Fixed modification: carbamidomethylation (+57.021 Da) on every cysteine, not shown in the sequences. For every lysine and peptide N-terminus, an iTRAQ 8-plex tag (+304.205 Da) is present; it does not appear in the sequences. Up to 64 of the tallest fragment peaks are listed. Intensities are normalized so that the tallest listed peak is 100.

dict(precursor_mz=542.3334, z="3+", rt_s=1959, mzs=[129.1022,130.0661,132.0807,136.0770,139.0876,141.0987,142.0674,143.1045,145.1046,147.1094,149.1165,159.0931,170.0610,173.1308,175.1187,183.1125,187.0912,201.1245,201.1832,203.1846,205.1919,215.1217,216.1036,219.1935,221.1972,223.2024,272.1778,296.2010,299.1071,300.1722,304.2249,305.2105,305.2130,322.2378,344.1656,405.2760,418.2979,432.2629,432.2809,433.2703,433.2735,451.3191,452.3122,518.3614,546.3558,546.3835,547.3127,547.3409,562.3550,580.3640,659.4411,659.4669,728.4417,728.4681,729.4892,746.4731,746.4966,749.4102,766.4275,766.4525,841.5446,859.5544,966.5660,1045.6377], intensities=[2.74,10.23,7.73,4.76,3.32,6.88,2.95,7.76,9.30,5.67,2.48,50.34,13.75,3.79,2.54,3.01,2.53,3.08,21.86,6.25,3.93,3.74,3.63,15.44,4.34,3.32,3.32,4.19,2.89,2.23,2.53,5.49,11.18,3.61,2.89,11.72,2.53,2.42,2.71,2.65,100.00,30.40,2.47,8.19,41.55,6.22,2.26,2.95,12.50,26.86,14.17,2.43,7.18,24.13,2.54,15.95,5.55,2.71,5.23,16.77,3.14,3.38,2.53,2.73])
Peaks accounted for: 451.3191 y1; 580.3640 y2; 766.4525 y3; 966.5660 y5; 433.2703 b1; 546.3558 b2; 659.4411 b3; 746.4731 b4; 859.5544 b5; 1045.6377 b6; 562.3550 y2-18; 749.4102 y3-17; 728.4681 b4-18; 841.5446 b5-18; 405.2760 a1; 518.3614 a2; 173.1308 LS-28 internal; 183.1125 LS-18 internal; 201.1245 LS internal; 272.1778 IW-28 internal; 300.1722 IW internal; 159.0931 immonium W; 305.2130 intact tag
First choice: QILSIWEK (0.99)
Molecular formula: C62[13C]14H125N17[15N]2O19 | Monoisotopic mass: 1623.9810 Da | Error: -1.6 ppm | Explained intensity: 49% | Bonds covered: 7 of 7 | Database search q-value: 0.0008 | Source protein: fructokinase (Ahy_A08g039047, A0A445BV50) | Protein's organism: Arachis hypogaea | Order taken from the database: none

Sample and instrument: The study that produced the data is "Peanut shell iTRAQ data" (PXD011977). Sample origin: Arachis hypogaea. The sample: run type: fraction series; material: shell; extract: high-pH reversed-phase peptide fraction; itraq channels: mixed treatment conditions. Enzymatic digestion was performed using trypsin. Mass spectrometer: TripleTOF 5600.